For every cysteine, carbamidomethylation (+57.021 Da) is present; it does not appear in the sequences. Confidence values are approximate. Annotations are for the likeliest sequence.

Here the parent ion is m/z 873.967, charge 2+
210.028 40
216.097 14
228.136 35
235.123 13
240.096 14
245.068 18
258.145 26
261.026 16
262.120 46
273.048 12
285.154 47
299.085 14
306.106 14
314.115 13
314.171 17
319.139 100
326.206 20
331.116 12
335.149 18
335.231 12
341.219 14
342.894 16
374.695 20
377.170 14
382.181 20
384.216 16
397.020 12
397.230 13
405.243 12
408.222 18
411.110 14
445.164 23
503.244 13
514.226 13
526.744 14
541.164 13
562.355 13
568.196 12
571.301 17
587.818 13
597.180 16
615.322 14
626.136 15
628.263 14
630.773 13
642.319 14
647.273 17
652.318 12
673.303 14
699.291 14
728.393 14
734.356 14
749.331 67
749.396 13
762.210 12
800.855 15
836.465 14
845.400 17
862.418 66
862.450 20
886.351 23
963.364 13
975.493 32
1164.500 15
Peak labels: y7 749.33, y8 +L 862.42, y9 +L 975.49, b2 +FN 262.12, b3 +G 319.14, y2-H2O 258.15, y8-NH3 845.40, b6-NH3 642.32, int. GTG 216.10, int. NGL 285.15, int. LLN 341.22
ID: FNGLLNILLGTGEEEK - 0.90
Modifications: none; Calculated mass: 1745.9200 Da; Cleavages seen: 5 of 15; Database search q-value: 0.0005; Protein: Protein SOV1, mitochondrial (SOV1, Q04748); Residues: 538-553; Protein's organism: Saccharomyces cerevisiae; Residues whose order the peaks leave open: F1-N2, L4-I7, G10-K16

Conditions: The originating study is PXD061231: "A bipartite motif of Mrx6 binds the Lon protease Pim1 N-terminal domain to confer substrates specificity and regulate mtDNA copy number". The sample comes from Saccharomyces cerevisiae. Sample conditions: material: mitochondria. Protease used: trypsin. For these measurements the instrument was impact II. Multiply charged fragments may be listed at their singly charged m/z, since the data were charge-deconvoluted.